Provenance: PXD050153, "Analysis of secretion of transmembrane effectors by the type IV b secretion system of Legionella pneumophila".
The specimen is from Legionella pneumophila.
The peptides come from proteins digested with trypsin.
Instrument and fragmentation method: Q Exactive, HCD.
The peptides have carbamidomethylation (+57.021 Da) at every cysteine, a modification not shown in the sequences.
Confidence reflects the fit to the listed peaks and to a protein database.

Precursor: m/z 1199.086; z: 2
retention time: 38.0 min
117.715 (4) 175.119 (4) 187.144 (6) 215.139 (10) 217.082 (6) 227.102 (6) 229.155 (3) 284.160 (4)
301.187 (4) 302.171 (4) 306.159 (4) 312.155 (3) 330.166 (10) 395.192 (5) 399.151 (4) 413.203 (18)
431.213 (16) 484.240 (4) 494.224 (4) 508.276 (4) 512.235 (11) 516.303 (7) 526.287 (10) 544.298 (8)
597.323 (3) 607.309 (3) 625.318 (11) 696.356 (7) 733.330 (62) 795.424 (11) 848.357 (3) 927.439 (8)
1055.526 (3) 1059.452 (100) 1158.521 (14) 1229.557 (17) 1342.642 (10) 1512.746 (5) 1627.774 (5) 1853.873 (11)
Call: TLSELPEN[+0.9840]GIIAVPNDPSNEMR
Posterior probability: 50%
Competing matches: TLSELPEN[+0.9840]GLIAVPNDPSNEMR (50%)
The sequence fits with Ile and with Leu.
What each peak is (top candidate):
m/z 175.119: y1
m/z 187.144: a2
m/z 215.139: b2
m/z 217.082: int SE
m/z 227.102: int PE
m/z 284.160: b3-H2O
m/z 302.171: b3
m/z 306.159: y2
m/z 312.155: int LSE-H2O
m/z 330.166: int LSE
m/z 399.151: int PEN[+0.9840]G
m/z 413.203: b4-H2O
m/z 431.213: b4
m/z 512.235: int PEN[+0.9840]GI
m/z 516.303: a5
m/z 526.287: b5-H2O
m/z 544.298: b5
m/z 625.318: int PEN[+0.9840]GII
m/z 733.330: y6
m/z 848.357: y7
m/z 927.439: y17++
m/z 1055.526: b10
m/z 1059.452: y9
m/z 1158.521: y10
m/z 1229.557: y11
m/z 1342.642: y12
m/z 1512.746: y14
m/z 1627.774: y15
m/z 1853.873: y17